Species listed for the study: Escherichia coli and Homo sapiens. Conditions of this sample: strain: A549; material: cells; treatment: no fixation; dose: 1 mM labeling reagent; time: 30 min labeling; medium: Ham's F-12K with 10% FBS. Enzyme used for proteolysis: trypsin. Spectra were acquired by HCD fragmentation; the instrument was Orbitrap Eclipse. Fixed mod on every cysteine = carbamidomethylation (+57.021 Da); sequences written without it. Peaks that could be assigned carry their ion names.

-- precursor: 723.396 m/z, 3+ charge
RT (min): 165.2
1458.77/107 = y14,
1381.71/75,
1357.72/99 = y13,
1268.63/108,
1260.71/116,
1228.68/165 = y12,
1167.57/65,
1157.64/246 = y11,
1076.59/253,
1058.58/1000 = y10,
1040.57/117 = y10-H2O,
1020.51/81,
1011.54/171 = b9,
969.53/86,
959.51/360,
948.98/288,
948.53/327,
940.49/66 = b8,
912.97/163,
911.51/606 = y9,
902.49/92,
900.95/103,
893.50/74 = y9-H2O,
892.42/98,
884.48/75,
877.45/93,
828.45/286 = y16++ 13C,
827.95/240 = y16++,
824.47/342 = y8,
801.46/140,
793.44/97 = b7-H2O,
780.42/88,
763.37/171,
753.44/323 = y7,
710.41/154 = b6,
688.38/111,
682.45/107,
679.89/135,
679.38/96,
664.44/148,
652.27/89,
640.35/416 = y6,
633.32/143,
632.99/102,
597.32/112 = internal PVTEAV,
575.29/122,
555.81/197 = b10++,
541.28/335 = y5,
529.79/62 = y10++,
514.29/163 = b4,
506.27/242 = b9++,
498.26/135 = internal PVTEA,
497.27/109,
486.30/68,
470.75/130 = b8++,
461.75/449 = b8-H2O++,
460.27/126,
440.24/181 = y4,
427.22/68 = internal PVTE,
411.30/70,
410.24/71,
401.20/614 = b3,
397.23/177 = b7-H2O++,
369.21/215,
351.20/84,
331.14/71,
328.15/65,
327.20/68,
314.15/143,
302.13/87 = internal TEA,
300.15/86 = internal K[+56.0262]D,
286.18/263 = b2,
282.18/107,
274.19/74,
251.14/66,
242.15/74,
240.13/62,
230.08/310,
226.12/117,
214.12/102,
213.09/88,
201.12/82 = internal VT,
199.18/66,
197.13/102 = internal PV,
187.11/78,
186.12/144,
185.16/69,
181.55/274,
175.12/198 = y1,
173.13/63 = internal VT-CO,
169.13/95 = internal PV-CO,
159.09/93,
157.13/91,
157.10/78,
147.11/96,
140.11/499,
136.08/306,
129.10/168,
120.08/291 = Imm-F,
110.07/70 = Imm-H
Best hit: TK[+56.0262]DLPVTEAVFSALVTGHAR - fair, 70%
Measured neutral mass: 2167.166 Da